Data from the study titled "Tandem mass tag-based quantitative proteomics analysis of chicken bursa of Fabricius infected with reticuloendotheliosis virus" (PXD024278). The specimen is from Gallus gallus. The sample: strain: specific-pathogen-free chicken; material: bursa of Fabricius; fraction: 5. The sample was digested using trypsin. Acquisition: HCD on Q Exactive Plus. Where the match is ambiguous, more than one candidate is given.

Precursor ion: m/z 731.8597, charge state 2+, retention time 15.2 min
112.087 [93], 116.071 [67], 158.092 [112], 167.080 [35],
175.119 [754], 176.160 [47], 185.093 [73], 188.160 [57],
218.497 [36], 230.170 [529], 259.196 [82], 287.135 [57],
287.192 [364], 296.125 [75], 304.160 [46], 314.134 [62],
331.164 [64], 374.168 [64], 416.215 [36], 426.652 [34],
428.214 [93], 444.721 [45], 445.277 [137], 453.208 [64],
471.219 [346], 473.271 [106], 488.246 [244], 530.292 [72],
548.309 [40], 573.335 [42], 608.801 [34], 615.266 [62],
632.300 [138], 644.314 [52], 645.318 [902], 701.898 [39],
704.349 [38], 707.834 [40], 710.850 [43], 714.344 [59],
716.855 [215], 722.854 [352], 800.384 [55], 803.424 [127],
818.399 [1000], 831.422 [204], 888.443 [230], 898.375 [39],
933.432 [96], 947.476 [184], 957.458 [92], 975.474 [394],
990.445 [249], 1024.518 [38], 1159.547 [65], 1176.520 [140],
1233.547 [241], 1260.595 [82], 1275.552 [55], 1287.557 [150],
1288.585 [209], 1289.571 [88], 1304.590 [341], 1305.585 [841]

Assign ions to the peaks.
imm(R-NH3) = 112.087 | y(1)-NH3 = 158.092 | internal-SP-H2O = 167.080 | y(1) = 175.119 | internal-SP = 185.093 | tag ion = 230.170 | a(1) = 259.196 | y(2)-NH3 = 287.135 | b(1) = 287.192 | internal-PSE-H2O = 296.125 | y(2) = 304.160 | internal-PSE = 314.134 | internal-SVGS = 331.164 | y(3)-NH3 = 374.168 | a(2) = 445.277 | y(4)-NH3 = 471.219 | b(2) = 473.271 | y(4) = 488.246 | b(3) = 530.292 | y(6)-NH3 = 615.266 | y(6) = 632.300 | b(4) = 645.318 | b(5)-H2O = 714.344 | precursor-H2O(2+) = 722.854 | y(8)-H2O = 800.384 | a(6) = 803.424 | y(8) = 818.399 | b(6) = 831.422 | b(7) = 888.443 | y(9) = 933.432 | a(8) = 947.476 | b(8)-H2O = 957.458 | b(8) = 975.474 | y(10) = 990.445 | b(10) = 1159.547 | y(11) = 1176.520

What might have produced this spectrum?
[TMT6plex]-GWGDSVGSPSER (0.99)

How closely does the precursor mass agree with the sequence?
Theoretical m/z 731.8598; mass error -0.2 ppm.

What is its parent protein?
Lysophosphatidylserine lipase ABHD12 (ABHD12, Q5ZIN0), residues 190 to 201.